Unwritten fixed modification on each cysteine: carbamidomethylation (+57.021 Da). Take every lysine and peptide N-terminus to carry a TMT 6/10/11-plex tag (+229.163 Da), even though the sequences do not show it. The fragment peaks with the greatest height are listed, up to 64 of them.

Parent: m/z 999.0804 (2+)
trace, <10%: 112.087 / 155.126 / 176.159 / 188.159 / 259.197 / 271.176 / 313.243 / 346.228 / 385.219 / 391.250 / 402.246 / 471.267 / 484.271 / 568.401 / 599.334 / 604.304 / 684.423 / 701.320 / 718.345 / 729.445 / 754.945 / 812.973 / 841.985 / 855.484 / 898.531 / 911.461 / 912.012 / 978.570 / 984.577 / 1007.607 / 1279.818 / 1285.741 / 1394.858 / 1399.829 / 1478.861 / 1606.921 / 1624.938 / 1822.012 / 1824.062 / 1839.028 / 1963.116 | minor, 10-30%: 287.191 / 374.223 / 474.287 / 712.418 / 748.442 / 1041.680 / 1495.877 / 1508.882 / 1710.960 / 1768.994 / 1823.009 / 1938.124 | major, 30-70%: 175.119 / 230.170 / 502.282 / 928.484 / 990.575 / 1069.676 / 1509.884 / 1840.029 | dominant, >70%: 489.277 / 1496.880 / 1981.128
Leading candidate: GSQPLKPLNDSNLR (confidence 0.99)
Elemental formula: C81[13C]8H151N23[15N]2O26
Bonds covered: 12 of 13
Measured neutral mass: 1996.146 Da
Order not shown by the fragments: P7-L8
Ions assigned: 112.087 is imm R-17 | 175.119 is y1 | 230.170 is tag ion | 259.197 is a1 | 271.176 is y2-17 | 287.191 is b1 | 346.228 is a2 | 374.223 is b2 | 385.219 is y3-17 | 402.246 is y3 | 471.267 is y4-18 | 474.287 is a3 | 484.271 is b3-18 | 489.277 is y4 | 502.282 is b3 | 568.401 is internal PLK | 599.334 is b4 | 604.304 is y5 | 684.423 is a5 | 701.320 is y6-17 | 712.418 is b5 | 718.345 is y6 | 748.442 is y11^2+ | 754.945 is b10^2+ | 855.484 is b12^2+ | 911.461 is y8-17 | 928.484 is y8 | 990.575 is parent-17^2+ | 1041.680 is a6 | 1069.676 is b6 | 1279.818 is b8 | 1285.741 is y9 | 1478.861 is y11-17 | 1495.877 is y11 | 1508.882 is b10 | 1606.921 is y12-17 | 1710.960 is y13

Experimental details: The sample was sourced from Staphylococcus aureus. Conditions of this sample: tmt mix: ticagrelor doses and temperatures (2D thermal proteome profiling). Proteins were subjected to digestion with trypsin. Instrument of acquisition: Q Exactive.